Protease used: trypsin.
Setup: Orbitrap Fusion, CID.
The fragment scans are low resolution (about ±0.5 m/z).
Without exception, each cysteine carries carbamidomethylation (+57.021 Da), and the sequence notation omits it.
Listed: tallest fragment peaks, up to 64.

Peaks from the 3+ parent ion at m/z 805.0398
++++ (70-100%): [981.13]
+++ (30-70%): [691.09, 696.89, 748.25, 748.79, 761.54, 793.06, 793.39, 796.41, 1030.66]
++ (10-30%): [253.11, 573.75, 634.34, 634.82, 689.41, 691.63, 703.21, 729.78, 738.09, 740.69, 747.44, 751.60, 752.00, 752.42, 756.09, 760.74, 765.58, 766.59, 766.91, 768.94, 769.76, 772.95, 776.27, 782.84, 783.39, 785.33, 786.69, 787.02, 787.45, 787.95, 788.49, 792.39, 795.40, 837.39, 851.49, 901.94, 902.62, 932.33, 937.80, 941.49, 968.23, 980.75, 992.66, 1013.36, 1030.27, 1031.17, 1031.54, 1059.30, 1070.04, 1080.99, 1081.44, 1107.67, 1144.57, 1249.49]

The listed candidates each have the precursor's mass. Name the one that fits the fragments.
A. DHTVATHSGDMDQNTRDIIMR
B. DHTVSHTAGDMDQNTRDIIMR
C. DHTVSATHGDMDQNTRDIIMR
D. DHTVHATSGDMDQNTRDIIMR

Choice C (DHTVSATHGDMDQNTRDIIMR). Matched ions (b and y): 9 for A, 10 for B, 12 for C and 9 for D.

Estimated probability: 99%
Assignments: {"253.11": "b2", "634.34": "b12(2+)", "689.41": "b13-18(2+)", "696.89": "y11(2+)", "766.91": "y20(3+)", "782.84": "y13(2+)", "851.49": "y14(2+)", "901.94": "y15(2+)", "937.80": "y16(2+)", "941.49": "b17(2+)", "981.13": "y17(2+)", "1030.66": "y18(2+)", "1080.99": "y19(2+)"}